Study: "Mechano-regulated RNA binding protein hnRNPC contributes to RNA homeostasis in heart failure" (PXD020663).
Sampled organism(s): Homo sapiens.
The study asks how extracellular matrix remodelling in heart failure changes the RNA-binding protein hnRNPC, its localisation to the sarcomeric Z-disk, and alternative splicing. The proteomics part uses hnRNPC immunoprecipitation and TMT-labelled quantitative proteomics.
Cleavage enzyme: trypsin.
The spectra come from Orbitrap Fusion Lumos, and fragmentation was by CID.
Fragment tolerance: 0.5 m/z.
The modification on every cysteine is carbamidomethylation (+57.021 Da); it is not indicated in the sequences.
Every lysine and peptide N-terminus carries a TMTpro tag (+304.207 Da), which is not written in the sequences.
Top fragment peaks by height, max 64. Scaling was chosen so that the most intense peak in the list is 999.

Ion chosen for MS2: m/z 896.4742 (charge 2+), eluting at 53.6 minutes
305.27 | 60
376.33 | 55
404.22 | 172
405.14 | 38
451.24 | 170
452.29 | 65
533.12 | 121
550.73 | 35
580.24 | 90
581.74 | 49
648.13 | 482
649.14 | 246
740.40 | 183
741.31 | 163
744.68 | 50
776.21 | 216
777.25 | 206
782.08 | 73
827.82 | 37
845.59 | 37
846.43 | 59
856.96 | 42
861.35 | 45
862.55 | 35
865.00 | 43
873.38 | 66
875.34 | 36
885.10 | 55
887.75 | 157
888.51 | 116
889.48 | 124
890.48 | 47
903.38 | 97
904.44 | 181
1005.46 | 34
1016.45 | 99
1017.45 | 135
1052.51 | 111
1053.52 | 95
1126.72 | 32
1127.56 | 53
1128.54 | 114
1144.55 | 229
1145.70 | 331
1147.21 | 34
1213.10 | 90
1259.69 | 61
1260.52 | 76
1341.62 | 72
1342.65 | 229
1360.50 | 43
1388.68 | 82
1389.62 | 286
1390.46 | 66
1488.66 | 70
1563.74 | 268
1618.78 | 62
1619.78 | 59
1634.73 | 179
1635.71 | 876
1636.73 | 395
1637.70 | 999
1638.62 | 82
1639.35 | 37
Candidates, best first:
- VEDQIYCEK [confident, 99%]
Chemical formula: C66[13C]14H128N14[15N]4O25S
Monoisotopic mass: 1790.9370 Da
Precursor error: -1.7 ppm
Explained intensity: 32%
Cleavages seen: 8 of 8
Source protein: PDZ and LIM domain protein 1 (PDLIM1, O00151)
Organism: Homo sapiens
Peptide ends: one end was not made by the enzyme
Stretches of unproven order: none
Explained peaks: 376.33 is a1, 404.22 is b1, 405.14 is b1 isotope, 451.24 is y1, 533.12 is b2, 580.24 is y2, 648.13 is b3, 649.14 is b3 isotope, 740.40 is y3, 776.21 is b4, 887.75 is p-H2O++, 889.48 is b5, 890.48 is b5 isotope, 903.38 is y4, 1016.45 is y5, 1052.51 is b6, 1127.56 is y6-NH3, 1144.55 is y6, 1259.69 is y7, 1341.62 is b8, 1388.68 is y8